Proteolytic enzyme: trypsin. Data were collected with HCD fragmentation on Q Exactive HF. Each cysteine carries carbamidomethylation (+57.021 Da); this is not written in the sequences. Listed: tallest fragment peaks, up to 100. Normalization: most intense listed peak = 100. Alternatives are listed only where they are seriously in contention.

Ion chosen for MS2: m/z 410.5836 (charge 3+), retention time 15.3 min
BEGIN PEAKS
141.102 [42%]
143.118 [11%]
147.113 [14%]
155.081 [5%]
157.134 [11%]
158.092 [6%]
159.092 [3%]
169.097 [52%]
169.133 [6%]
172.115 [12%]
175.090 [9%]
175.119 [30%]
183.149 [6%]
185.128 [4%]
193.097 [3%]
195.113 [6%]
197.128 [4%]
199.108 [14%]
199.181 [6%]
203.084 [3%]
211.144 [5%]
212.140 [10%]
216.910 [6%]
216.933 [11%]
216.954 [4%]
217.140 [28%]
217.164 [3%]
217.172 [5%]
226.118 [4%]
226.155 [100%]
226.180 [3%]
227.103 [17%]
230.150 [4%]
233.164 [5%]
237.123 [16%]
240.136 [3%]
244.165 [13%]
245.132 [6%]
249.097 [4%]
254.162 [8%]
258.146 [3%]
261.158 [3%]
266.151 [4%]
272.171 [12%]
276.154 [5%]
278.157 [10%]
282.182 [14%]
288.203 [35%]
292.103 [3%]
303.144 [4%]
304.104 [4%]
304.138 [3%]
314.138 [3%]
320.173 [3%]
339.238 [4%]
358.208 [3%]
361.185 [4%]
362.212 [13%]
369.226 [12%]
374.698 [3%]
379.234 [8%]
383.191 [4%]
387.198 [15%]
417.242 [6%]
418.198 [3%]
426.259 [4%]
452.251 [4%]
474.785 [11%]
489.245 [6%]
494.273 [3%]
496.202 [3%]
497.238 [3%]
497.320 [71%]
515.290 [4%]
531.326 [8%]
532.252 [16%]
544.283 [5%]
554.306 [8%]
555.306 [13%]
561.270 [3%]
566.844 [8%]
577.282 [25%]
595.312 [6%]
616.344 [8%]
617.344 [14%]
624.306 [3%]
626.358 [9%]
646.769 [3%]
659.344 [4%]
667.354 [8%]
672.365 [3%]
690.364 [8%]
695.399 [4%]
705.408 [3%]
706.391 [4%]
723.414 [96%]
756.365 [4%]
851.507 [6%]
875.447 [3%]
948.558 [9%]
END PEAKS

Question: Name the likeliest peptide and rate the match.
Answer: PALPKPEPRPK
Confidence in the match: high, 99%

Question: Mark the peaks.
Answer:
147.113: y1
244.165: y2
497.320: y4
626.358: y5
723.414: y6
362.212: y6^2
851.507: y7
426.259: y7^2
948.558: y8
474.785: y8^2
531.326: y9^2
566.844: y10^2
169.097: b2
282.182: b3
379.234: b4
226.155: y2-H2O
705.408: y6-H2O
706.391: y6-NH3
358.208: b7-H2O^2
141.102: a2
339.238: internal LPK
452.251: internal PKPE

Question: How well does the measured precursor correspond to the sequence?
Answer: Calc. m/z 410.5837, error -0.2 ppm.

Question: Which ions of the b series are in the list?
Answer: b2, b3 and b4.

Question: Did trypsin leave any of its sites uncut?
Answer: None present.